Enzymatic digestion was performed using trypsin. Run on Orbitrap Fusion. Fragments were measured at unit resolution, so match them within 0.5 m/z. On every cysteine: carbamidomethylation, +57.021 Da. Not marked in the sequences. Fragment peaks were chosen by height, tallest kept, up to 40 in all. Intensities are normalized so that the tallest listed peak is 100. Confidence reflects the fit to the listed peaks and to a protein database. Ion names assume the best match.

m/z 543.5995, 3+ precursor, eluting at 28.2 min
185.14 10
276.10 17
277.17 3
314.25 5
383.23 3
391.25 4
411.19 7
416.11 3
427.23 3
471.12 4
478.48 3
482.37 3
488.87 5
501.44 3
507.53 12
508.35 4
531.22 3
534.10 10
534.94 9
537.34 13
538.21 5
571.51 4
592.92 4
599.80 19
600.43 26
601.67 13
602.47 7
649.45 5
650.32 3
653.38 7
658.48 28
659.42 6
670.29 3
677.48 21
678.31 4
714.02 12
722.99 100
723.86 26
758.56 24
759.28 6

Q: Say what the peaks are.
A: 276.10 = y2 +TR, 391.25 = y3 +D, 653.38 = y5 +DF, 658.48 = y10++, 722.99 = y11++ +E, 758.56 = y12++ +A, 185.14 = b2 +LA, 314.25 = b3 +E, 427.23 = b4 +L, 488.87 = b8++, 677.48 = b11++ +DFD, 714.02 = y11-H2O++, 537.34 = y8++ or b9-H2O++

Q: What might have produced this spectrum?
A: LAELEKYEDFDTR
Probability correct: 99%

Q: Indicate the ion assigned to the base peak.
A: For m/z 722.99, the assignment is y11++: the last 11 residues (ELEKYEDFDTR), charge 2+.

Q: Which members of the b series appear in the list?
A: b2, b3, b4, b8 and b11.

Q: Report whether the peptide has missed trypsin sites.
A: The enzyme failed to cut after K6, giving a count of 1.